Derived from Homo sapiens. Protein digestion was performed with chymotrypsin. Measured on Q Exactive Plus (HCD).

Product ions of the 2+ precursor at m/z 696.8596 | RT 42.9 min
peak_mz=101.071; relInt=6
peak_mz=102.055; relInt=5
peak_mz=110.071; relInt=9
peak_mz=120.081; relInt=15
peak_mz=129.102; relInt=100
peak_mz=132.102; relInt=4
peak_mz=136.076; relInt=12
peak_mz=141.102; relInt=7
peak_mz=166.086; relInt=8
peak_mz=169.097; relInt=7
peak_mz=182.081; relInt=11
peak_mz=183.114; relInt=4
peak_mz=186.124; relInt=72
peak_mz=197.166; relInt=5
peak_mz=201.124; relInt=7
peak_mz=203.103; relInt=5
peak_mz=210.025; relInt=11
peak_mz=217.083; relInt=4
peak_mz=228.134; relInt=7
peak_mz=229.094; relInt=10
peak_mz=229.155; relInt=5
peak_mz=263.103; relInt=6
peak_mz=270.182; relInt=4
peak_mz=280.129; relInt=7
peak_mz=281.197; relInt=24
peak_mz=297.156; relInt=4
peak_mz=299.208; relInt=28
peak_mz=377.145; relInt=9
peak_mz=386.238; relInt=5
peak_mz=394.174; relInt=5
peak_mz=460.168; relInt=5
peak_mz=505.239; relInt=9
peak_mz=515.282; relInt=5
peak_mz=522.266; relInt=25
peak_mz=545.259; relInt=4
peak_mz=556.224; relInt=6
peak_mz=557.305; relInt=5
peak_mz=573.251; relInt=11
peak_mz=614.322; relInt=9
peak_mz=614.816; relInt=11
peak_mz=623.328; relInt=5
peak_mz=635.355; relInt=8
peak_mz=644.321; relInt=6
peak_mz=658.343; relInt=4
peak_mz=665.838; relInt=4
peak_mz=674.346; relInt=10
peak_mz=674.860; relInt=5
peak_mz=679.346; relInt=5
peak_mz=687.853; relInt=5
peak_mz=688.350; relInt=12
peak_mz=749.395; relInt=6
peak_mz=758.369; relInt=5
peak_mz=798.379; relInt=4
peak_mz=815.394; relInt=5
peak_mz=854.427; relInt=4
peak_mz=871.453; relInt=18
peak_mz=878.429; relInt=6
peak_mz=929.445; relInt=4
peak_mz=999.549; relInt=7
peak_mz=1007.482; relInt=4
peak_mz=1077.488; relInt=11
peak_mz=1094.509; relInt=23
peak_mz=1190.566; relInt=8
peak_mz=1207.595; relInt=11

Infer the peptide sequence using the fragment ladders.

At charge 2+, a precursor m/z of 696.8596 gives a neutral mass of 1391.705 Da.

y series, C-terminal residue first, counted from water plus a proton (19.018):
y1 166.086: +147.068 = F
y2 280.129: +114.043 = N
y3 394.174: +114.045 = N
y4 522.266: +128.092 = K
y5 635.355: +113.089 = L/I
y6 749.395: +114.040 = N
y7 878.429: +129.034 = E
y8 1007.482: +129.053 = E
y9 1094.509: +87.027 = S
y10 1207.595: +113.086 = L/I
Delta (MH+ - last y): 185.12 = a gap, perhaps G + K

In the b series, reading runs from the N-terminus and begins at a proton (1.007):
b2 186.124: +185.117 = a gap, perhaps G + K
b3 299.208: +113.084 = L/I
b4 386.238: +87.030 = S
b5 515.282: +129.044 = E
b6 644.321: +129.039 = E
b7 758.369: +114.048 = N
b8 871.453: +113.084 = L/I
b9 999.549: +128.096 = K
Between the last b ion and the whole peptide (MH+ - H2O): 375.15 = residues left unassigned

The steps fix {185.117}LSEENLKNNF, where a mass stands for residues that they leave open. L stands for leucine or isoleucine, which have the same mass.

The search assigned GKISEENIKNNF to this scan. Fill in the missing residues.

GK accounts for the 185.117 gap (calc. 185.116).
The whole peptide comes to 1391.704 Da, against 1391.705 measured.

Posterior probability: 99%
Ions assigned: 102.055 = imm(E), 120.081 = imm(F), 166.086 = y_1, 169.097 = b_2-NH3, 183.114 = internal-IS-H2O, 186.124 = b_2, 201.124 = internal-IS, 217.083 = internal-SE, 228.134 = internal-NI, 229.094 = internal-NN, 263.103 = y_2-NH3, 280.129 = y_2, 281.197 = b_3-H2O, 299.208 = b_3, 377.145 = y_3-NH3, 386.238 = b_4, 394.174 = y_3, 460.168 = internal-SEEN, 505.239 = y_4-NH3, 515.282 = b_5, 522.266 = y_4, 557.305 = b_10²⁺, 614.322 = b_11²⁺, 635.355 = y_5, 644.321 = b_6, 687.853 = prec-H2O²⁺, 688.350 = prec-NH3²⁺, 749.395 = y_6, 758.369 = b_7, 854.427 = b_8-NH3, 871.453 = b_8, 878.429 = y_7, 999.549 = b_9, 1007.482 = y_8, 1077.488 = y_9-NH3, 1094.509 = y_9, 1190.566 = y_10-NH3, 1207.595 = y_10